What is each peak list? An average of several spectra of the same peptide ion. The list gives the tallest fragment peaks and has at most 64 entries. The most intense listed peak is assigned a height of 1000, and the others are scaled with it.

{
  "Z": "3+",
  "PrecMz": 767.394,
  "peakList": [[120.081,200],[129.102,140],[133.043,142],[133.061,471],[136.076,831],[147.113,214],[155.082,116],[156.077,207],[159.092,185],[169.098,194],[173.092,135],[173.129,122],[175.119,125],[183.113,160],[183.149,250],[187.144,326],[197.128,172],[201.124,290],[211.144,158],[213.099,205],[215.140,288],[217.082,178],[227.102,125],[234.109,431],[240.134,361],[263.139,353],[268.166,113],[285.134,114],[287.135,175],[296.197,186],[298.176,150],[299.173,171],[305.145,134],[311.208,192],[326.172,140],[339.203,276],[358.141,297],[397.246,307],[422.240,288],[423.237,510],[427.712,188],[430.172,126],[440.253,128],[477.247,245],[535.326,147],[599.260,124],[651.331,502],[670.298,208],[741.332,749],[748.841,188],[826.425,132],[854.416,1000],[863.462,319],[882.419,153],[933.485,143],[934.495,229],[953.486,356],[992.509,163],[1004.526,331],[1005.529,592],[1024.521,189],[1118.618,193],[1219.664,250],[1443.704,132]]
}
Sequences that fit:
#1 FHANEAAIVAQAGYPAAVTIATN, probability 99%
Modifications: none; Chemical formula: C103H158N28O32; Intensity explained: 42%; Protein match: Protein translocase subunit SecA (secA, P10408); Protein positions: 483-505; Order not shown by the fragments: F1-H2, A3-E5, Q11-Y14, P15-I20
Peak annotations: 133.061 = y1 +N, 234.109 = y2 +T, 305.145 = y3 +A, 285.134 = b2 +FH, 599.260 = b5 +ANE, 670.298 = b6 +A, 741.332 = b7 +A, 854.416 = b8 +I, 427.712 = b8++, 953.486 = b9 +V, 477.247 = b9++, 1024.521 = b10 +A, 1443.704 = b14, 217.082 = y2-NH3, 287.135 = y3-H2O, 826.425 = a8, 240.134 = int(PAA), 299.173 = int(VAQ), 339.203 = int(PAAV), 440.253 = int(PAAVT), 120.081 = F immonium, 136.076 = Y immonium

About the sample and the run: Material from Escherichia coli was analysed. The data were collected using HCD fragmentation.